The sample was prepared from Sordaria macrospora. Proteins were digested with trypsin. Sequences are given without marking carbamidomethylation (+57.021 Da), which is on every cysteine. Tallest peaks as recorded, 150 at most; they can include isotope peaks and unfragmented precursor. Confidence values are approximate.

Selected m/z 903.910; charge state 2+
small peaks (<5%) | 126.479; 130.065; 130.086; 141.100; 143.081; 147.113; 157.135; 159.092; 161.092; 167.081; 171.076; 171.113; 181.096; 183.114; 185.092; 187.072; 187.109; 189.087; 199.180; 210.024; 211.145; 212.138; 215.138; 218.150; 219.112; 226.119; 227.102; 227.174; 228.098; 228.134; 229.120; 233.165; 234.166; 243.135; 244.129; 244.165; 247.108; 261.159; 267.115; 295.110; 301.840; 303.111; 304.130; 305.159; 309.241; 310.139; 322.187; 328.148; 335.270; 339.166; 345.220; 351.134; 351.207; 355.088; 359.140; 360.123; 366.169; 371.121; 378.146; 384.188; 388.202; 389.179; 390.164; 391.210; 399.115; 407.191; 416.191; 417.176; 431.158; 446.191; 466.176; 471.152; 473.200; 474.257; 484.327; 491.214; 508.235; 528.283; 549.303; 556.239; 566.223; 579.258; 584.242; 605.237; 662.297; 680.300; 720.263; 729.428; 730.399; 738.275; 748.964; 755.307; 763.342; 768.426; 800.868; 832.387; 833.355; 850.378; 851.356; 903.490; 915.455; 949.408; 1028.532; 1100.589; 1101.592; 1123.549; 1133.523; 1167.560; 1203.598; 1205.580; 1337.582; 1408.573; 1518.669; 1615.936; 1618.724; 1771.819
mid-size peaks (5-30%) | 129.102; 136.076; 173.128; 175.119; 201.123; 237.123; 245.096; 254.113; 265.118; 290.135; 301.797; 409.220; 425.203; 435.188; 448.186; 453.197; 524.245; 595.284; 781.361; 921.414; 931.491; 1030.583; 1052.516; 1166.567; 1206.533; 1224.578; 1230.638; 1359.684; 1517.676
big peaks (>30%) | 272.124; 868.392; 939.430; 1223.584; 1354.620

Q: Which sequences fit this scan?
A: STTYMGNIASWADSFR, probability 0.99

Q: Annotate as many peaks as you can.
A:
m/z 1223.584: y11
m/z 939.430: b9
m/z 1354.620: y12
m/z 868.392: b8
m/z 272.124: b3-H2O
m/z 1052.516: y9
m/z 409.220: y3
m/z 1166.567: y10
m/z 781.361: y6
m/z 595.284: y5
m/z 435.188: b4-H2O
m/z 136.076: Imm-Y
m/z 1517.676: y13
m/z 175.119: y1
m/z 265.118: internal TY
m/z 237.123: internal TY-CO
m/z 1224.578: y11+i
m/z 524.245: y4
m/z 290.135: b3
m/z 453.197: b4
m/z 921.414: b9-H2O
m/z 425.203: a4
m/z 267.115: internal YM-CO
m/z 322.187: y2
m/z 303.111: internal MGN
m/z 171.076: b2-H2O
m/z 1618.724: y14
m/z 189.087: b2
m/z 159.092: Imm-W
m/z 1337.582: y12-NH3
m/z 738.275: b7-NH3
m/z 851.356: b8-NH3
m/z 850.378: b8-H2O
m/z 1205.580: y11-H2O
m/z 1518.669: y13+i
m/z 161.092: a2
m/z 800.868: y14-H2O^2
m/z 228.134: internal NI
m/z 466.176: internal YMGN
m/z 295.110: internal YM
m/z 755.307: b7
m/z 763.342: y6-H2O
m/z 187.072: internal AD
m/z 566.223: b5-H2O
m/z 305.159: y2-NH3
m/z 416.191: internal ASWA
m/z 584.242: b5
m/z 556.239: a5
m/z 391.210: y3-H2O
m/z 247.108: internal TY-H2O

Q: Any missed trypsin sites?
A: The peptide contains none.